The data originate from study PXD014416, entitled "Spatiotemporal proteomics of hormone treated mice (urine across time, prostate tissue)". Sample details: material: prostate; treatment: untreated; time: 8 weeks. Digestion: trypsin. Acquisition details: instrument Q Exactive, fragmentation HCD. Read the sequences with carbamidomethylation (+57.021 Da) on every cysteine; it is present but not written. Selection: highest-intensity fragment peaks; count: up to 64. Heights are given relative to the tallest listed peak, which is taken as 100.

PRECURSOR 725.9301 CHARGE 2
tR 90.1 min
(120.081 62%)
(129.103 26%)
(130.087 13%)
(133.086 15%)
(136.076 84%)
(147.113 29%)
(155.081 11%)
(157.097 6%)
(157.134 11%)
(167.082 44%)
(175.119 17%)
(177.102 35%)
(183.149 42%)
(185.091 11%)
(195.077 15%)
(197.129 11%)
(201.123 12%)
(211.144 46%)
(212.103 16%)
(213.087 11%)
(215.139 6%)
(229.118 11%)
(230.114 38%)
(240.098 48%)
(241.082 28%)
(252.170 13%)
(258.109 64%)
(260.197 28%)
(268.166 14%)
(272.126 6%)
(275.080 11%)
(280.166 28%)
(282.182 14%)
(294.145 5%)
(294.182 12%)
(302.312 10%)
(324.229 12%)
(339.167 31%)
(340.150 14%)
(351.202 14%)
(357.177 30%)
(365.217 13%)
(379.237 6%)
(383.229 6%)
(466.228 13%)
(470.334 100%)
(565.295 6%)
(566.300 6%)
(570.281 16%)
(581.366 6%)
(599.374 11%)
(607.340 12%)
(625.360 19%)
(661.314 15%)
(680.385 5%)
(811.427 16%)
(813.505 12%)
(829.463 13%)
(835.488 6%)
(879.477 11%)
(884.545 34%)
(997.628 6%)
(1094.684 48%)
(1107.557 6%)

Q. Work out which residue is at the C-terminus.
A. Lysine, i.e. K.

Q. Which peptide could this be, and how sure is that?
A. QEVPLATLEPLLK, probability 99%

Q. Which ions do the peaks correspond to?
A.
147.113,y1
260.197,y2
470.334,y4
599.374,y5
813.505,y7
884.545,y8
997.628,y9
1094.684,y10
258.109,b2
357.177,b3
129.103,y1-H2O
130.087,y1-NH3
581.366,y5-H2O
240.098,b2-H2O
241.082,b2-NH3
339.167,b3-H2O
340.150,b3-NH3
230.114,a2
183.149,PL-CO internal
197.129,VP internal
201.123,EV-CO internal
211.144,PL internal
215.139,TL internal
229.118,EV internal
282.182,PLA internal
324.229,PLL internal
383.229,PLAT internal
625.360,PLATLE internal

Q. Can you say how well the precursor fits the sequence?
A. Referenced to the computed m/z of 725.9294, the error is +0.9 ppm.

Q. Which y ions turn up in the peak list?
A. y1, y2, y4, y5, y7, y8, y9 and y10.